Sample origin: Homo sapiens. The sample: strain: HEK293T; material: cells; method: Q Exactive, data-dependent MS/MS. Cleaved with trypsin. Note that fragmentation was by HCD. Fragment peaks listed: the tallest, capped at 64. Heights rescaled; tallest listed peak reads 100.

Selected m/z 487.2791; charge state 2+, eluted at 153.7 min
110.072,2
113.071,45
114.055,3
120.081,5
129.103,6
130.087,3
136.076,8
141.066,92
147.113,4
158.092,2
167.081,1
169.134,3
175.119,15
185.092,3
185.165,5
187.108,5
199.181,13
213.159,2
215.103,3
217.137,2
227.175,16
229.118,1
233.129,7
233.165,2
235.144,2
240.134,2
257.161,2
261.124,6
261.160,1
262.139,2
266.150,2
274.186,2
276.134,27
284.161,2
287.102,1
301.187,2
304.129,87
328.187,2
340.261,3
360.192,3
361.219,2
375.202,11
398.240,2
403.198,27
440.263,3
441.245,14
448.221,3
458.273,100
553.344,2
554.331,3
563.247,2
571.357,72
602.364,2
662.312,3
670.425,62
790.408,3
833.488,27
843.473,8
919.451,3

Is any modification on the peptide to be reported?
Yes. To be listed: carbamylation on the N-terminus.

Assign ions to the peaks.
113.071 = a1, 136.076 = immonium Y, 141.066 = b1, 158.092 = y1-NH3, 167.081 = internal PS-H2O, 175.119 = y1, 185.092 = internal PS, 185.165 = internal VL-CO, 187.108 = internal SV, 213.159 = internal VL, 257.161 = y2-NH3, 266.150 = internal PSV-H2O, 274.186 = y2, 276.134 = a2, 284.161 = internal PSV, 304.129 = b2, 361.219 = y3, 375.202 = a3, 403.198 = b3, 440.263 = y4-H2O, 441.245 = y4-NH3, 458.273 = y4, 553.344 = y5-H2O, 554.331 = y5-NH3, 571.357 = y5, 670.425 = y6, 833.488 = y7

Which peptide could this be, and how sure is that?
[Carbamyl]-PYVLPSVR
Confidence in the match: confident

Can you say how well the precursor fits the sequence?
m/z (calc) = 487.2769; error = +4.5 ppm.

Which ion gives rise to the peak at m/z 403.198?
Ion: b3. m/z: 403.198. Corresponds to the first 3 residues (PYV), charge 1+.